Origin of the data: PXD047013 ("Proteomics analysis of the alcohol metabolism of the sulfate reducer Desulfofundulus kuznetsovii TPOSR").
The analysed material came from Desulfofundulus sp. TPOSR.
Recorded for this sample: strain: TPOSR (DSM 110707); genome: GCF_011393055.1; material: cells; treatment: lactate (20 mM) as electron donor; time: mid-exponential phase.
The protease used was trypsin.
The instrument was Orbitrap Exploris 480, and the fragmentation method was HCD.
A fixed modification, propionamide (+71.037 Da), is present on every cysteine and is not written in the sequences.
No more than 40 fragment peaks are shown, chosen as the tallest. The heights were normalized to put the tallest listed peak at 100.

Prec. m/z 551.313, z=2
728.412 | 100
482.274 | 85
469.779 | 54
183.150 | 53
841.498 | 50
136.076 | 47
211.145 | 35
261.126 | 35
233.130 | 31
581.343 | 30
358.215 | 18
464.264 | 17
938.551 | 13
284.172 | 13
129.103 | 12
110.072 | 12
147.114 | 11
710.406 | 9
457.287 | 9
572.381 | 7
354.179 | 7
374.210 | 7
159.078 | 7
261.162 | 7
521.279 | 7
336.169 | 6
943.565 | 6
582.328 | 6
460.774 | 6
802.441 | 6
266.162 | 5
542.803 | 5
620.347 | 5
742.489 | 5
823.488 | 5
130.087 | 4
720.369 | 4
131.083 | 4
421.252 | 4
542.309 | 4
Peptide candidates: {"YPIFVPTHK": "secure"}
Mods: none
Elemental formula: C55H80N12O12
Explained intensity: 92%
Protein match: Uroporphyrinogen decarboxylase (GFC01_10595, A0A6N7IS02)
Labelled peaks:
110.072,imm H
129.103,y1-H2O
130.087,y1-NH3
136.076,imm Y
147.114,y1
183.150,int. PI-CO
211.145,int. PI
233.130,a2
261.126,b2
261.162,int. IF
266.162,y2-H2O
284.172,y2
336.169,int. PTH
358.215,int. PIF
374.210,b3
421.252,y7(2+)
460.774,y8-H2O(2+)
464.264,y4-H2O
469.779,y8(2+)
482.274,y4
521.279,b4
542.309,parent-H2O(2+)
542.803,parent-NH3(2+)
581.343,y5
620.347,b5
710.406,y6-H2O
728.412,y6
823.488,y7-H2O
841.498,y7
938.551,y8